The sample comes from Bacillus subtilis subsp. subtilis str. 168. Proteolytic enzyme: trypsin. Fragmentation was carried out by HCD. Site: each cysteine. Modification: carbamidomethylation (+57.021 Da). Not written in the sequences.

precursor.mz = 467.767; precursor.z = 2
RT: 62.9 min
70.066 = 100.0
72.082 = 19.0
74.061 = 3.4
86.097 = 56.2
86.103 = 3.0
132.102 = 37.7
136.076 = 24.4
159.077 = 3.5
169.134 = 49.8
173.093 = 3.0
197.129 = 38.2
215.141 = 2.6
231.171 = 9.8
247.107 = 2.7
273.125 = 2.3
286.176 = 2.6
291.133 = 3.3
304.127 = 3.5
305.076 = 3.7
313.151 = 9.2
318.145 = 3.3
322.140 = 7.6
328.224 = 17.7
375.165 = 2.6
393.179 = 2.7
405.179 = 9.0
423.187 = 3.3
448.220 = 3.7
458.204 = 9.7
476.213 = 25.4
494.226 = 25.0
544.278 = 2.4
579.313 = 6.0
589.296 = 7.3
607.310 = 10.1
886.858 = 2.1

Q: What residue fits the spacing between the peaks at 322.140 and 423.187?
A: With a residue mass of 101.048, threonine (T) matches the gap of 101.047.

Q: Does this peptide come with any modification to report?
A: No reportable modification.

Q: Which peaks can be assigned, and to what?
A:
  132.102 y1 +L
  231.171 y2 +V
  328.224 y3 +P
  159.077 b2 +TG
  322.140 b3 +Y
  423.187 b4 +T
  494.226 b5 +A
  607.310 b6 +I
  304.127 b3-H2O
  405.179 b4-H2O
  476.213 b5-H2O
  589.296 b6-H2O
  74.061 a1
  579.313 a6
  169.134 internal PV-CO
  173.093 internal TA
  197.129 internal PV
  286.176 internal TAI
  393.179 internal GYTA
  70.066 imm P
  72.082 imm V
  86.097 imm L/I
  136.076 imm Y

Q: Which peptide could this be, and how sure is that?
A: TGYTAIPVL (99%)

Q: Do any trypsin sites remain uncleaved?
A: None were missed.

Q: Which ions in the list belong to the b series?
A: b2, b3, b4, b5 and b6.

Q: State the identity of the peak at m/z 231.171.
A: m/z 231.171 corresponds to y2, i.e. the last 2 residues (VL), charge 1+.